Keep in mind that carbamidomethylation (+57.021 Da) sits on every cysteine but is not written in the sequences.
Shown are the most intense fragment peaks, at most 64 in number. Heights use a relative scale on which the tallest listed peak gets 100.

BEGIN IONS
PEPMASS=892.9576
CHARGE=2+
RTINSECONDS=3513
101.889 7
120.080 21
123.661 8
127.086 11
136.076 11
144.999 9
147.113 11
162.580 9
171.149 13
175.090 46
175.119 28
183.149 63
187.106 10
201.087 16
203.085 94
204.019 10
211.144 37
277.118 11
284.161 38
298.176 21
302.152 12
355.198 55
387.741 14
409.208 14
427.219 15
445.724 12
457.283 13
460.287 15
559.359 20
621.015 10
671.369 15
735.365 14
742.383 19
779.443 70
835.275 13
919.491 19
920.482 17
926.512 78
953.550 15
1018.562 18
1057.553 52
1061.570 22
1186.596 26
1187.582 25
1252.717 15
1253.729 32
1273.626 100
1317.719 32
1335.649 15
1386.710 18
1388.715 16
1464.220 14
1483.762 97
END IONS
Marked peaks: 175.119 = y1, 460.287 = y4, 559.359 = y5, 779.443 = y7, 926.512 = y8, 1057.553 = y9, 1186.596 = y10, 1273.626 = y11, 1386.710 = y12, 1483.762 = y13, 742.383 = y13++, 203.085 = b2, 302.152 = b3, 175.090 = a2, 183.149 = int PL-CO, 211.144 = int PL, 298.176 = int PLS, 427.219 = int PLSE, 120.080 = imm F, 136.076 = imm Y
Top hit: AMVPLSEMFGYVTALR [very high]
Explained intensity: 60%
Backbone bonds with an ion: 11 of 15
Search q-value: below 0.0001
Order taken from the database: A1-M2, G10-Y11, T13-L15

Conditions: In terms of species, the sample is from Prevotella intermedia ATCC 25611 = DSM 20706. Sample details: strain: ATCC 25611; medium: brain-heart infusion and tryptic soy broth with hemin, vitamin K and cysteine; time: 24 h growth. enzyme=trypsin. The data come from Orbitrap Fusion Lumos.